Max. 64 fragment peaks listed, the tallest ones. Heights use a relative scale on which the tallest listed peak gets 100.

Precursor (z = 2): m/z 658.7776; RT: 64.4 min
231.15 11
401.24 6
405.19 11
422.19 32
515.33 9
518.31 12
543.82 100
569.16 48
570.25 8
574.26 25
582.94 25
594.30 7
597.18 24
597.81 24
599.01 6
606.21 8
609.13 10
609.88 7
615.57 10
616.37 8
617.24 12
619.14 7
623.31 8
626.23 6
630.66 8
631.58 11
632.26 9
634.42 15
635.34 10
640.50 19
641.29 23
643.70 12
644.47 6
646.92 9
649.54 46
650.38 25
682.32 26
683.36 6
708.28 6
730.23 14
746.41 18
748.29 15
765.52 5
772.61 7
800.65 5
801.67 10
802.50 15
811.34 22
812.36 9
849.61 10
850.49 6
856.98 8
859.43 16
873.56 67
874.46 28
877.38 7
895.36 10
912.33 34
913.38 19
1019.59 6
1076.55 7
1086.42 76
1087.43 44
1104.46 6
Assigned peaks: 543.82 (y8++), 1086.42 (y8), 569.16 (y4), 649.54 (p-H2O++), 1087.43 (y8 M+1), 912.33 (y7), 422.19 (y3), 682.32 (y5), 811.34 (y6), 913.38 (y7 M+1), 748.29 (b6), 730.23 (b6-H2O), 617.24 (b5-H2O), 231.15 (b2), 405.19 (b3), 895.36 (b7), 812.36 (y6 M+1), 570.25 (y4 M+1), 877.38 (b7-H2O), 683.36 (y5 M+1)
Interpretation: TEC[Propionamide]TELFC[Carbamidomethyl]DK (prob. 90%)
Modified residues: propionamide on C3 and carbamidomethylation on C8
Formula: C54H85N13O21S2
Calculated monoisotopic mass: 1315.5424 Da
Precursor mass error: -1.4 ppm
Observed mass: 1315.541 Da

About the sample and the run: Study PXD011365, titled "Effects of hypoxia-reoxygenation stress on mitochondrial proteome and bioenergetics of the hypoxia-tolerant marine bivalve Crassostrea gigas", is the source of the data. In terms of species, the sample is from Magallana gigas. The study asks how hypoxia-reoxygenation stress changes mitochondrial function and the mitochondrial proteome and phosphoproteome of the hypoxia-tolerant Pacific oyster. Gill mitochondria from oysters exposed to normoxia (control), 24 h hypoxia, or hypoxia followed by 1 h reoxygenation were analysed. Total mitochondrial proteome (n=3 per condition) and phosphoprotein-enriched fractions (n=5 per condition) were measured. Conditions of this sample: material: gill mitochondria; extract: phosphoprotein-enriched mitochondrial proteins. Proteins were proteolysed with trypsin. Acquired with CID fragmentation. Fragments were measured at unit resolution, so match them within 0.5 m/z.